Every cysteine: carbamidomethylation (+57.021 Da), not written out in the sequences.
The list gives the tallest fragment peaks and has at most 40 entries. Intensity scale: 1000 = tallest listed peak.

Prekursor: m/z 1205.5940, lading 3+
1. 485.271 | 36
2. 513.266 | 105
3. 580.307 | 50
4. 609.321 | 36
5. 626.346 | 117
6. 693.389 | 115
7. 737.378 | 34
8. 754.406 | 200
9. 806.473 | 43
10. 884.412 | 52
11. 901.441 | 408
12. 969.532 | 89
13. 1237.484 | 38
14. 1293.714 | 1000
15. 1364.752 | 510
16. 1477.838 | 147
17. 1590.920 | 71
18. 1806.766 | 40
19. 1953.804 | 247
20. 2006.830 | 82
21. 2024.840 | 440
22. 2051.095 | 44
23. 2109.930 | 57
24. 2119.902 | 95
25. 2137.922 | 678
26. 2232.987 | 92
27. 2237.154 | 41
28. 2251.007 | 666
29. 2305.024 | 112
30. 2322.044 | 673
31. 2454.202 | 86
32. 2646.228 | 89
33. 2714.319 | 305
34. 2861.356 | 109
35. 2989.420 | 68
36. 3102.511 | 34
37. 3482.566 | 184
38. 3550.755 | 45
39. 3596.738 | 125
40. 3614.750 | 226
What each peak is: y_4 (580.307), y_5 +L (693.389), y_6 +I (806.473), y_7 +Y (969.532), y_7²⁺ (485.271), y_10 +PNI (1293.714), y_11 +A (1364.752), y_12 +L (1477.838), y_13 +L (1590.920), y_17 (2051.095), y_19 +GE (2237.154), y_21 +GC (2454.202), y_23 +PY (2714.319), y_24 +M[Oxidation] (2861.356), y_25 +Q (2989.420), y_26 +L (3102.511), b_5 (513.266), b_6 +L (626.346), b_7 +Q (754.406), b_8 +M[Oxidation] (901.441), b_16 (1806.766), b_17 +M[Oxidation] (1953.804), b_18 +A (2024.840), b_19 +L (2137.922), b_20 +L (2251.007), b_21 +A (2322.044), b_24 +PNI (2646.228), b_6-NH3 (609.321), b_7-NH3 (737.378), b_8-NH3 (884.412), b_18-H2O (2006.830), b_19-H2O (2119.902), b_20-H2O (2232.987), b_21-NH3 (2305.024), a_19 (2109.930), p (3614.750)
Putative peptide: NLDGLLQM[Oxidation]PYGCGEQNM[Oxidation]ALLAPNIYILEYLR
Confidence: confident, 99%
Molecular formula: C160H252N40O49S3 | Precursor error: -0.5 ppm | Matched intensity: 95% | Bond coverage: 17 of 30 | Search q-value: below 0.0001 | Measured neutral mass: 3613.760 Da

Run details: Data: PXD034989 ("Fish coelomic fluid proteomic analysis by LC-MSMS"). Proteins were proteolysed with trypsin. Spectrometer: timsTOF Pro.